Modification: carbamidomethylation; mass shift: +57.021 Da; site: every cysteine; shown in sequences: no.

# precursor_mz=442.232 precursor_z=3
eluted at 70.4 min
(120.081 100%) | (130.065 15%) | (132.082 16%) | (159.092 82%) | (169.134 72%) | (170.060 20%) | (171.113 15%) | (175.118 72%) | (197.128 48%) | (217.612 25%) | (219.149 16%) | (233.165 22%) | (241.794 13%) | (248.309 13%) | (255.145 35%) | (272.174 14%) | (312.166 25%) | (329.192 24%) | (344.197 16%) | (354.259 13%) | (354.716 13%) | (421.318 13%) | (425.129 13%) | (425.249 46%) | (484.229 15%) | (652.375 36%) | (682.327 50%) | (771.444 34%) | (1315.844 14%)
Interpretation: PVFIWPTHGDR (very high, 99%)
Chemical formula: C63H89N17O15
Theoretical neutral mass: 1323.6724 Da
Share of listed intensity explained: 51%
Annotated peaks:
Imm-F: 120.081
Imm-W: 159.092
a2: 169.134
y1: 175.118
b2: 197.128
b3: 344.197
y4: 484.229
y6: 682.327

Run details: Organisms in this study: Candida albicans and Proteus mirabilis HI4320. Recorded for this sample: strain: HI4320; medium: KBM cell culture medium; treatment: none (unconditioned medium); time: 5 h. Protease for the digest: trypsin. Spectra from Q Exactive HF.